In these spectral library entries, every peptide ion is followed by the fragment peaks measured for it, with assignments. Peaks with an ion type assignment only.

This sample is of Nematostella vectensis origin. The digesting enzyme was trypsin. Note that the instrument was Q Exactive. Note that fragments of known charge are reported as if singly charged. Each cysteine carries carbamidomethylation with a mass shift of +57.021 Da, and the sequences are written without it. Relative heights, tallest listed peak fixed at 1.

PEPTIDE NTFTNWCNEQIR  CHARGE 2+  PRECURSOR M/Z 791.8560
mass 120.081 h 1.000 id F immonium
mass 159.092 h 0.056 id W immonium
mass 175.119 h 0.404 id y1
mass 188.103 h 0.322 id a2
mass 198.087 h 0.231 id b2-18
mass 199.072 h 0.041 id b2-17
mass 216.098 h 0.543 id b2
mass 221.129 h 0.130 id int. TF-28
mass 249.124 h 0.148 id int. TF
mass 288.203 h 0.127 id y2
mass 345.156 h 0.191 id b3-18
mass 363.165 h 0.204 id b3
mass 416.262 h 0.148 id y3
mass 446.201 h 0.120 id b4-18
mass 464.213 h 0.039 id b4
mass 659.348 h 0.309 id y5
mass 675.313 h 0.052 id y10-18(2+)
mass 819.378 h 0.903 id y6
mass 1005.457 h 0.628 id y7
mass 1119.500 h 0.671 id y8
mass 1220.548 h 0.900 id y9
mass 1350.597 h 0.080 id y10-17
mass 1367.618 h 0.246 id y10
Chance of being right: 0.99

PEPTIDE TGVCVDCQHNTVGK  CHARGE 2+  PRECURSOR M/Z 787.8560
mass 110.072 h 0.227 id H immonium
mass 129.102 h 1.000 id y1-18
mass 130.086 h 0.120 id y1-17
mass 133.043 h 0.336 id C(cam) immonium
mass 147.113 h 0.191 id y1
mass 159.077 h 0.313 id b2
mass 186.124 h 0.173 id y2-18
mass 204.134 h 0.662 id y2
mass 240.135 h 0.053 id b3-18
mass 258.145 h 0.248 id b3
mass 303.205 h 0.182 id y3
mass 317.128 h 0.051 id int. GVC
mass 375.132 h 0.136 id int. CVD
mass 390.181 h 0.057 id a4
mass 404.248 h 0.143 id y4
mass 418.178 h 0.213 id b4
mass 518.294 h 0.189 id y5
mass 529.735 h 0.039 id y9(2+)
mass 579.268 h 0.035 id y10(2+)
mass 650.779 h 0.112 id y11-17(2+)
mass 655.353 h 0.231 id y6
mass 708.821 h 0.152 id y12(2+)
mass 779.342 h 0.057 id parent-17(2+)
mass 943.441 h 0.123 id y8
mass 1040.464 h 0.043 id y9-18
mass 1041.442 h 0.038 id y9-17
mass 1057.414 h 0.038 id b9
mass 1058.467 h 0.590 id y9
mass 1157.543 h 0.321 id y10
mass 1171.473 h 0.048 id b10
mass 1299.559 h 0.111 id y11-18
mass 1317.572 h 0.162 id y11
mass 1371.578 h 0.058 id b12
Chance of being right: 0.99

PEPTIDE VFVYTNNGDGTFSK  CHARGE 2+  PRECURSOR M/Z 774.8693
mass 120.081 h 0.409 id F immonium
mass 129.102 h 0.063 id y1-18
mass 130.086 h 0.028 id y1-17
mass 136.076 h 0.194 id Y immonium
mass 147.112 h 0.050 id y1
mass 216.098 h 0.015 id int. TN
mass 216.134 h 0.015 id y2-18
mass 219.149 h 0.737 id a2
mass 234.145 h 0.062 id y2
mass 235.144 h 0.116 id int. VY-28
mass 237.123 h 0.013 id int. YT-28
mass 247.144 h 1.000 id b2
mass 263.139 h 0.052 id int. VY
mass 265.118 h 0.033 id int. YT
mass 346.212 h 0.222 id b3
mass 381.212 h 0.067 id y3
mass 410.207 h 0.014 id int. FVY
mass 521.272 h 0.012 id y5-18
mass 539.282 h 0.212 id y5
mass 602.267 h 0.027 id y11(2+)
mass 654.311 h 0.036 id y6
mass 711.331 h 0.128 id y7
mass 825.372 h 0.143 id y8
mass 922.396 h 0.040 id y9-17
mass 939.416 h 0.199 id y9
mass 1022.456 h 0.014 id y10-18
mass 1023.442 h 0.051 id y10-17
mass 1040.463 h 0.400 id y10
mass 1185.513 h 0.059 id y11-18
mass 1203.525 h 0.514 id y11
mass 1284.589 h 0.085 id y12-18
mass 1302.596 h 0.237 id y12
Chance of being right: 0.99

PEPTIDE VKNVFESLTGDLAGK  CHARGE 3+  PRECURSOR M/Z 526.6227
mass 120.081 h 0.744 id F immonium
mass 129.102 h 0.596 id y1-18
mass 130.086 h 0.075 id y1-17
mass 147.113 h 0.139 id y1
mass 186.124 h 0.171 id y2-18
mass 187.108 h 0.054 id y2-17
mass 204.134 h 0.227 id y2
mass 211.144 h 0.038 id b2-17
mass 228.171 h 0.047 id b2
mass 274.101 h 0.091 id int. TGD
mass 275.171 h 0.255 id y3
mass 286.139 h 0.074 id int. GDL
mass 342.212 h 0.039 id b3
mass 361.187 h 0.047 id int. NVF
mass 388.256 h 0.185 id y4
mass 503.281 h 0.078 id y5
mass 560.304 h 0.508 id y6
mass 560.355 h 0.052 id a5
mass 588.352 h 0.042 id b5
mass 661.352 h 1.000 id y7
mass 717.391 h 0.035 id b6
mass 774.437 h 0.101 id y8
mass 786.416 h 0.066 id b7-18
mass 787.404 h 0.034 id b7-17
mass 804.429 h 0.193 id b7
mass 843.455 h 0.072 id y9-18
mass 861.469 h 0.122 id y9
mass 917.512 h 0.048 id b8
Chance of being right: 0.99

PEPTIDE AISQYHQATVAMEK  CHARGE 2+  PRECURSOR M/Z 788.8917
mass 110.071 h 0.125 id H immonium
mass 129.102 h 0.463 id y1-18
mass 130.087 h 0.226 id y1-17
mass 147.113 h 0.383 id y1
mass 157.134 h 0.574 id a2
mass 185.129 h 0.442 id b2
mass 216.098 h 0.240 id int. SQ
mass 258.144 h 0.336 id y2-18
mass 266.123 h 0.048 id int. HQ
mass 276.155 h 0.301 id y2
mass 301.127 h 0.041 id int. YH
mass 343.197 h 0.043 id int. ATVA
mass 379.159 h 0.051 id int. SQY
mass 382.206 h 0.046 id b4-18
mass 400.218 h 0.093 id b4
mass 407.196 h 0.265 id y3
mass 478.232 h 0.385 id y4
mass 563.281 h 0.054 id b5
mass 577.299 h 0.055 id y5
mass 585.798 h 0.050 id b11(2+)
mass 589.277 h 0.113 id y10(2+)
mass 644.803 h 0.089 id y11-17(2+)
mass 672.339 h 0.098 id a6
mass 678.344 h 0.117 id y6
mass 688.322 h 0.050 id y12-17(2+)
mass 700.334 h 0.241 id b6
mass 749.385 h 0.317 id y7
mass 753.363 h 0.042 id y13(2+)
mass 779.880 h 0.176 id parent-18(2+)
mass 828.399 h 0.189 id b7
mass 860.421 h 0.088 id y8-17
mass 877.438 h 0.357 id y8
mass 899.428 h 0.152 id b8
mass 982.460 h 0.091 id b9-18
mass 1000.466 h 0.101 id b9
mass 1014.502 h 0.618 id y9
mass 1081.531 h 0.136 id b10-18
mass 1099.539 h 0.125 id b10
mass 1170.601 h 0.227 id b11
mass 1177.558 h 0.266 id y10
mass 1301.618 h 0.131 id b12
mass 1392.656 h 1.000 id y12
mass 1430.647 h 0.140 id b13
Chance of being right: 0.99